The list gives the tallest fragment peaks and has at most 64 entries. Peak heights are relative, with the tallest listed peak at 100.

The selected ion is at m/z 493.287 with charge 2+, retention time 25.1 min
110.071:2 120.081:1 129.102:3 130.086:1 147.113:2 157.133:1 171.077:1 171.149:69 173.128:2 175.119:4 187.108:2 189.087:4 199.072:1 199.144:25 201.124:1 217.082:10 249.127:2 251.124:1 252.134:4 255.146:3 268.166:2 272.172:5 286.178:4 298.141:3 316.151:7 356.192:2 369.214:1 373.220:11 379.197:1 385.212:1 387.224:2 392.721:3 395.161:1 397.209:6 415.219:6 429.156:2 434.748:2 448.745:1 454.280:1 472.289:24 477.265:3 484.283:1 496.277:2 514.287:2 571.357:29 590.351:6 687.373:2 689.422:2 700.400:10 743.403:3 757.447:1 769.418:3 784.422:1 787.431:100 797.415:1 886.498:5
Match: VVSEVVTPR, 0.99
Modifications: none
Molecular formula: C43H76N12O14
Theoretical neutral mass: 984.5604 Da
Bonds covered: 8 of 8
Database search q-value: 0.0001
Neutral mass: 984.559 Da
Stretches of unproven order: none
Assigned peaks:
171.15,a2
173.13,internal VT-CO
175.12,y1
187.11,internal VS
189.09,internal SE-CO
199.07,internal SE-H2O
199.14,b2
201.12,internal VT
217.08,internal SE
255.15,y2-NH3
268.17,b3-H2O
272.17,y2
286.18,b3
298.14,internal VSE-H2O
316.15,internal VSE
356.19,y3-NH3
373.22,y3
385.21,y7-H2O^2
387.22,a4
397.21,b4-H2O
415.22,b4
434.75,y8-H2O^2
454.28,y4-H2O
472.29,y4
484.28,precursor-H2O^2
496.28,b5-H2O
514.29,b5
571.36,y5
700.40,y6
769.42,y7-H2O
787.43,y7
886.50,y8

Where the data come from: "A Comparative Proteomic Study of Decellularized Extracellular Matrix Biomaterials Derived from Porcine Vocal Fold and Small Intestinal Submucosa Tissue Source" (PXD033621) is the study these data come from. The biological source of the sample is Sus scrofa. Protease for the digest: trypsin. Instrument | Orbitrap Fusion.